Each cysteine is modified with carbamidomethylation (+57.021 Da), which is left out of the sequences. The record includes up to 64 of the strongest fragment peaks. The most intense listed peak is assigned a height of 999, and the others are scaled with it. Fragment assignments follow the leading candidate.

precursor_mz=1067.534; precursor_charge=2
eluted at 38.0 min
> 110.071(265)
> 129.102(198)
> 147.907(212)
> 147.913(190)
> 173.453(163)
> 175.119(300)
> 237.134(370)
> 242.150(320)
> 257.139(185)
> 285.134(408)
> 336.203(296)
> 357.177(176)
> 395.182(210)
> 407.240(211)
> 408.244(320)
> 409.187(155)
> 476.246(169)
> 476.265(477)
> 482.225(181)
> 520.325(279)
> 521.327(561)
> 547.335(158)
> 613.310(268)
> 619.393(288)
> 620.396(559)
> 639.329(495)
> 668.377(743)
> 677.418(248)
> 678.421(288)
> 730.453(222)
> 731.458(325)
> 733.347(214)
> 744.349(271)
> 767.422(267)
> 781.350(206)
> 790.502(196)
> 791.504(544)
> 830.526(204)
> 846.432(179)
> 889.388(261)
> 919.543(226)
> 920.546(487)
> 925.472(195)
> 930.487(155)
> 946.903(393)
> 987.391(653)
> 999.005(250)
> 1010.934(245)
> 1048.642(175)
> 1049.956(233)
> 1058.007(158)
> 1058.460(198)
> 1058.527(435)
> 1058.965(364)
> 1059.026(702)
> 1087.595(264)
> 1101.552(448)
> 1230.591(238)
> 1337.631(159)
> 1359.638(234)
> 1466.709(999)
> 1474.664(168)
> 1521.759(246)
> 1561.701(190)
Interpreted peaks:
mz,ion
476.246,y(5)
733.347,y(7) +EQ
846.432,y(8) +I
1521.759,y(14)
925.472,y(17)²⁺ +QTV
999.005,y(18)²⁺ +F
285.134,b(2) +HF
613.310,b(5) +QTV
744.349,b(6) +M
129.102,y(1)-H2O
395.182,b(3)-H2O
257.139,a(2)
1058.527,precursor-H2O²⁺
1059.026,precursor-NH3²⁺
110.071,H immonium
Top hit: HFQTVMTDKTVIEQGGNTK - 90%
Mods: none | Formula: C91H148N26O31S | Cleavages seen: 7 of 18 | From protein: Periplasmic component of nickel/cobalt ECF transporter, NikK (SMUL_1631, A0AA86AMC1) | Position in protein: 17-35 | Protein's organism: Sulfurospirillum multivorans | Measured neutral mass: 2133.053 Da | Order not fixed by the main ion series: Q3-V5, T7-V11, E13-Q14, G15-K19

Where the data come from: The study's record names Sulfurospirillum multivorans and Sulfurospirillum cavolei NBRC 109482. Recorded for this sample: material: cells; extract: crude extract, short SDS gel cleanup. Digestion enzyme: trypsin. Measured on Orbitrap Fusion (HCD).